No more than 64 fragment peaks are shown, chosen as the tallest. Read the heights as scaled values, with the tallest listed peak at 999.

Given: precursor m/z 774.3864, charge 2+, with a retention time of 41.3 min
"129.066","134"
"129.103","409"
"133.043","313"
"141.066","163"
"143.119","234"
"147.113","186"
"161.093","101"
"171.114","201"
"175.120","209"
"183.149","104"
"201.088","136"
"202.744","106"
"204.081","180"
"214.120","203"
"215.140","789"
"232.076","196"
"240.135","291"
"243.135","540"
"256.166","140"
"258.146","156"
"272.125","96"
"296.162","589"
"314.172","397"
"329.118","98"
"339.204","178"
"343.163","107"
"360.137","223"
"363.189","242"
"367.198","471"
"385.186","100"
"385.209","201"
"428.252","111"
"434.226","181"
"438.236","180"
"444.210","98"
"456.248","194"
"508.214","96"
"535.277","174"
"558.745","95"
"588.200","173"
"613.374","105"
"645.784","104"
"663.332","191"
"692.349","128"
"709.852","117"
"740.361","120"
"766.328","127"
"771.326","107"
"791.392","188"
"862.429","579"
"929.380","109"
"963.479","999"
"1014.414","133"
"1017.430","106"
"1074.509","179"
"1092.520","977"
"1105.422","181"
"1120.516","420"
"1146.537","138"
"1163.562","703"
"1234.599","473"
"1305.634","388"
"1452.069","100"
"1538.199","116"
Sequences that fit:
- EIAAAETAQQTASEK, probability 0.99
Modifications: none
Formula: C63H106N18O27
Precursor error: +7.0 ppm
Intensity explained: 66%
Neutral mass: 1546.758 Da
Order taken from the database: E1-I2, S13-E14
Explained peaks: 147.11 (y1), 363.19 (y3), 434.23 (y4), 535.28 (y5), 663.33 (y6), 791.39 (y7), 862.43 (y8), 963.48 (y9), 1092.52 (y10), 1163.56 (y11), 1234.60 (y12), 1305.63 (y13), 243.14 (b2), 314.17 (b3), 385.21 (b4), 456.25 (b5), 129.10 (y1-H2O), 258.15 (y2-H2O), 1074.51 (y10-H2O), 1146.54 (y11-NH3), 296.16 (b3-H2O), 367.20 (b4-H2O), 438.24 (b5-H2O), 215.14 (a2), 428.25 (a5), 201.09 (AE internal), 214.12 (AAA internal), 256.17 (IAA internal), 272.13 (AAE internal), 343.16 (AAAE internal)

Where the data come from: Sample conditions: organism: Montipora capitata; material: skeletal matrix; treatment: non-bleached. The proteins were cleaved with trypsin. MS instrument: Q Exactive | fragmentation: HCD.